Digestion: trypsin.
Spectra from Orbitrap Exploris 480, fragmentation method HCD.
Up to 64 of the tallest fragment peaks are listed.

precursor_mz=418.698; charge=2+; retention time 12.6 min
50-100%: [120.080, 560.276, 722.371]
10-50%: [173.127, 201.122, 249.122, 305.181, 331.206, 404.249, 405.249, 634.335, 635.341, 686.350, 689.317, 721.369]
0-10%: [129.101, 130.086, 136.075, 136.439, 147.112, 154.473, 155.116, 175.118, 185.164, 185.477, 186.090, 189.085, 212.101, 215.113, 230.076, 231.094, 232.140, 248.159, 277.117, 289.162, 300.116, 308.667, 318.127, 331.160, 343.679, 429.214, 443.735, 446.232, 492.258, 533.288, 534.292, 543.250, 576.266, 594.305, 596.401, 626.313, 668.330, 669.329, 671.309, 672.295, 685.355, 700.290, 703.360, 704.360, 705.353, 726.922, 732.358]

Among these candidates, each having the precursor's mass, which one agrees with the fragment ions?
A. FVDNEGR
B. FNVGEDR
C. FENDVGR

Answer: C
Matched b and y ions per candidate: 3 for A, 2 for B and 7 for C.

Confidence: almost certain, 99%
Ions assigned: [(175.12, "y1"), (232.14, "y2"), (331.21, "y3"), (446.23, "y4"), (560.28, "y5"), (689.32, "y6"), (277.12, "b2"), (215.11, "y2-17"), (543.25, "y5-17"), (671.31, "y6-18"), (672.30, "y6-17"), (249.12, "a2"), (230.08, "internal ND"), (120.08, "Imm-F")]